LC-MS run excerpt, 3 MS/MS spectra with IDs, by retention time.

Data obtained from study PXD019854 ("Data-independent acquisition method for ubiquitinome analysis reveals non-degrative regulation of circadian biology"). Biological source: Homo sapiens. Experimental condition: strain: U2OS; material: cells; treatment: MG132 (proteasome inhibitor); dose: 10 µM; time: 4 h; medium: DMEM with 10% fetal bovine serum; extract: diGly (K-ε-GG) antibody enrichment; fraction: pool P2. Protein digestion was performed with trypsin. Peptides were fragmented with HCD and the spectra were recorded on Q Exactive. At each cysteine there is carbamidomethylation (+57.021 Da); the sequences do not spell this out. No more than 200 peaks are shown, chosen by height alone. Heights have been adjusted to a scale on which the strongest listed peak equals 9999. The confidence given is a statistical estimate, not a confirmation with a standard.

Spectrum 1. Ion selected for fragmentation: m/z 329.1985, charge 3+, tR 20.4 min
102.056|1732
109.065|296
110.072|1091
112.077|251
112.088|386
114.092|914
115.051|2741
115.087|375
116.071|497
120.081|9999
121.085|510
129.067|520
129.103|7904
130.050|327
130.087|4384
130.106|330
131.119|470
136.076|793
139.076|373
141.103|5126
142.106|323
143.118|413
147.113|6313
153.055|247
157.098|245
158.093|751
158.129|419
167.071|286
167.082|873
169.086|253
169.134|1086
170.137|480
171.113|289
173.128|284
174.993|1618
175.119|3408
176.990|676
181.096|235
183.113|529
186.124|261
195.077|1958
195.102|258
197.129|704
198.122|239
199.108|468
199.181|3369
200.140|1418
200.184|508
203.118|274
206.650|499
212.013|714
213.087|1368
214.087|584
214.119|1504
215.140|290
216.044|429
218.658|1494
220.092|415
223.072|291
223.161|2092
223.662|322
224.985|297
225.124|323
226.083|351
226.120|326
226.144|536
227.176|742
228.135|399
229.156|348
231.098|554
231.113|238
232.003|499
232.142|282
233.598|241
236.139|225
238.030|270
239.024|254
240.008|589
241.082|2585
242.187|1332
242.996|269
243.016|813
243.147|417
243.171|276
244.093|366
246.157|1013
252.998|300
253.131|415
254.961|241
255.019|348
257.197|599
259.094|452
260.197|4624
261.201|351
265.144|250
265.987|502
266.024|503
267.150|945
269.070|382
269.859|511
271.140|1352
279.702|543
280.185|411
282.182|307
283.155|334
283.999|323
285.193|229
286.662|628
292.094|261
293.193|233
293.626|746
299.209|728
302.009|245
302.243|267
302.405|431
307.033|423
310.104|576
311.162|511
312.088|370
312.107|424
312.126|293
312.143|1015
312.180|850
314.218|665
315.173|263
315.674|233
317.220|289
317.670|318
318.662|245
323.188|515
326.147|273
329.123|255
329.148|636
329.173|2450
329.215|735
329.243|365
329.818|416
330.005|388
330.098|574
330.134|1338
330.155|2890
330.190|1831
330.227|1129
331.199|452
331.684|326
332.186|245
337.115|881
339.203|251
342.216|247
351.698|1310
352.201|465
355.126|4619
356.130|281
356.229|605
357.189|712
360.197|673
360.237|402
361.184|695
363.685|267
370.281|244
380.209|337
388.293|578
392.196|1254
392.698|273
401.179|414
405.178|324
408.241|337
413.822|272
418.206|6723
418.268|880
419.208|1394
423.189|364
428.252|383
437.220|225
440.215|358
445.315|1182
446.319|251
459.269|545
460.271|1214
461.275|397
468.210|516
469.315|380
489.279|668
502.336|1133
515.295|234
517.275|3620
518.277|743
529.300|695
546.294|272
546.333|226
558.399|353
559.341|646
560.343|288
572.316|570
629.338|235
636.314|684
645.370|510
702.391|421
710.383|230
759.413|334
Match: IIK(+114.04)VGGER
Confidence: 99%
Chemical formula: C42H76N14O13 | Precursor error: +2.1 ppm | Cleavages seen: 5 of 7
Annotated peaks:
  175.119 y1
  361.184 y3
  181.096 y3++
  418.206 y4
  517.275 y5
  759.413 y6
  380.209 y6++
  227.176 b2
  469.315 b3
  158.093 y1-NH3
  401.179 y4-NH3
  199.181 a2
  102.056 imm. E
  112.088 imm. R-NH3
  200.184 a2 isotope
  419.208 y4 isotope
  518.277 y5 isotope

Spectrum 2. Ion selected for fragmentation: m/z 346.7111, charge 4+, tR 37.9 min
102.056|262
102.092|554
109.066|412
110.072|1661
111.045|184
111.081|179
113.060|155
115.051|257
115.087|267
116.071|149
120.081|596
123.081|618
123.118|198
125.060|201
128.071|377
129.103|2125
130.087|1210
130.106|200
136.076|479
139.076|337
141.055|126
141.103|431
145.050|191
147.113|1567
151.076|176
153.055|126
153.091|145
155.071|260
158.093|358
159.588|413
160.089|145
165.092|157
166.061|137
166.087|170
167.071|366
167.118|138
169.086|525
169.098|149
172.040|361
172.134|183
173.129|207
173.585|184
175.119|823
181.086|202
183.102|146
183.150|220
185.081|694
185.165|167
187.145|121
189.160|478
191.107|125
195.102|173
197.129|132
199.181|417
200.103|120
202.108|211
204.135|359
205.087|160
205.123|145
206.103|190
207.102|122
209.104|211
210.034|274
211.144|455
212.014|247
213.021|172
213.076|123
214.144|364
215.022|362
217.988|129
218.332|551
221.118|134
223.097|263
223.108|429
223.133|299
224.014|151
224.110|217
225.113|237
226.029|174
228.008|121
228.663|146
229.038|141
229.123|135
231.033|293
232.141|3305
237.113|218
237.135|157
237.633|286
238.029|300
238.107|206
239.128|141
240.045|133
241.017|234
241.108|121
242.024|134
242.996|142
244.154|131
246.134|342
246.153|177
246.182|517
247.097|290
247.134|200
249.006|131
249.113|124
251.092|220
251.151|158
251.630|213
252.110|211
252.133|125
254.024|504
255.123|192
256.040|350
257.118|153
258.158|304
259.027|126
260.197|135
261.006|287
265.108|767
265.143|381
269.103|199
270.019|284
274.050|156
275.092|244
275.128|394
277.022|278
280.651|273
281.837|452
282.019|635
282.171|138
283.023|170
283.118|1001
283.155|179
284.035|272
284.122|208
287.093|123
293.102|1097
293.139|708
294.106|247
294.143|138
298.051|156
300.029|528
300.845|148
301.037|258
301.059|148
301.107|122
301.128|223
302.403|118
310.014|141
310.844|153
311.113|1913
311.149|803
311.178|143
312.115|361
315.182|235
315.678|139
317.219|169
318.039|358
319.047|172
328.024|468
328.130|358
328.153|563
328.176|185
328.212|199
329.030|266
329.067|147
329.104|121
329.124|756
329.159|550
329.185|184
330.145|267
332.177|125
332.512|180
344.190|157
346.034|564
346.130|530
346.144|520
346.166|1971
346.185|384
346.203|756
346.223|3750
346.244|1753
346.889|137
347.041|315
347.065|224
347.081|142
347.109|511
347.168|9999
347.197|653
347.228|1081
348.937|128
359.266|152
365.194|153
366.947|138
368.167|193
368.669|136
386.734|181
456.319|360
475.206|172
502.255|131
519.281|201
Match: HNLHK(+114.04)IAPLVK
Confidence: 90%
Chemical formula: C63H106N20O15 | Precursor error: +0.5 ppm | Cleavages seen: 7 of 10
Annotated peaks:
  147.113 y1
  246.182 y2
  359.266 y3
  456.319 y4
  228.663 y4++
  252.110 b2
  365.194 b3
  183.102 b3++
  502.255 b4
  251.630 b4++
  129.103 y1-H2O
  130.087 y1-NH3
  110.072 imm. H
  130.106 y1-H2O isotope
  252.133 b4++ isotope

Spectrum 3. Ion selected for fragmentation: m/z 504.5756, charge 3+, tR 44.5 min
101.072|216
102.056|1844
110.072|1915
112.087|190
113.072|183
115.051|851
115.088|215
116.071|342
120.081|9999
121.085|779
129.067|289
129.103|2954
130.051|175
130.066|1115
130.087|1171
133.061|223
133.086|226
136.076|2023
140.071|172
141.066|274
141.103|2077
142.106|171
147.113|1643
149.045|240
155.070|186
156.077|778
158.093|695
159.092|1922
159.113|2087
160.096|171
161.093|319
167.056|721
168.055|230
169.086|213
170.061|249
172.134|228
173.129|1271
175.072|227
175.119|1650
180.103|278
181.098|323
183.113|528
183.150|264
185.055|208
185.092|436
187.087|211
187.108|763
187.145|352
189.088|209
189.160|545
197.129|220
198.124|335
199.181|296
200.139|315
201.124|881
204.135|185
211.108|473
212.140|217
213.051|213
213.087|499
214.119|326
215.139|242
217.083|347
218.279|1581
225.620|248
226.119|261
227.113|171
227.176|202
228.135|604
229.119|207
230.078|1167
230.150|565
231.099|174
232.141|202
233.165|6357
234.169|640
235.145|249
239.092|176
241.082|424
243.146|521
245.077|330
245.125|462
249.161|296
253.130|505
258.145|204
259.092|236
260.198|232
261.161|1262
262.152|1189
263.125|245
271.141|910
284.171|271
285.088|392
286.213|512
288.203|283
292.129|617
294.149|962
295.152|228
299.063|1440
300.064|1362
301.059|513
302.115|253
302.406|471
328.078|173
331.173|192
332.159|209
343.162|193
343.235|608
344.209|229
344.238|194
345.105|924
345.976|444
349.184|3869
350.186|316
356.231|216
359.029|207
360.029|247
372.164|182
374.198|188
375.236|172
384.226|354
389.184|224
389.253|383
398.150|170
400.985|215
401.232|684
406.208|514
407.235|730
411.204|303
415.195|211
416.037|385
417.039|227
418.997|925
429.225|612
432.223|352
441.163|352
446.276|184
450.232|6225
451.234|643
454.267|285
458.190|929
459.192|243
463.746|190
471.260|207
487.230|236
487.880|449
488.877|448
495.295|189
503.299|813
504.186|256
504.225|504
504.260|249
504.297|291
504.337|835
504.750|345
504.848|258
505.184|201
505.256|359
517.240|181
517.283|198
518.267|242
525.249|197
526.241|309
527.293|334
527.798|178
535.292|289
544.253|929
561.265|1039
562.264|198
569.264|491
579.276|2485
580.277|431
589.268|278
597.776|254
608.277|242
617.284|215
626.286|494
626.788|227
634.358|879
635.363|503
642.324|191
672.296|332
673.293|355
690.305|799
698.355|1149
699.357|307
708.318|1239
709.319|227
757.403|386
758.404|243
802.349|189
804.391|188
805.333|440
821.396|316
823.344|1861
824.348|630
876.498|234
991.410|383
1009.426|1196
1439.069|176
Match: FIK(+114.04)WDEETSSR
Confidence: 99%
Chemical formula: C66H98N18O23 | Precursor error: -0.2 ppm | Cleavages seen: 9 of 10
Annotated peaks:
  175.119 y1
  262.152 y2
  349.184 y3
  450.232 y4
  225.620 y4++
  579.276 y5
  708.318 y6
  823.344 y7
  1009.426 y8
  626.286 y9++
  261.161 b2
  158.093 y1-NH3
  245.125 y2-NH3
  331.173 y3-H2O
  332.159 y3-NH3
  432.223 y4-H2O
  561.265 y5-H2O
  690.305 y6-H2O
  805.333 y7-H2O
  991.410 y8-H2O
  233.165 a2
  161.093 int TS-CO
  175.072 int SS
  189.088 int TS
  213.087 int ET-H2O
  217.083 int DE-CO
  231.099 int ET
  241.082 int EE-H2O
  245.077 int DE
  259.092 int EE
  302.115 int WD
  356.231 int IK(+114.04)
  401.232 int K(+114.04)W-CO
  429.225 int K(+114.04)W
  544.253 int K(+114.04)WD
  673.293 int K(+114.04)WDE
  102.056 imm. E
  112.087 imm. R-NH3
  120.081 imm. F
  159.092 imm. W
  121.085 imm. F isotope
  160.096 imm. W isotope
  234.169 a2 isotope
  350.186 y3 isotope
  451.234 y4 isotope
  562.264 y5-H2O isotope
  580.277 y5 isotope
  626.788 y9++ isotope
  709.319 y6 isotope
  824.348 y7 isotope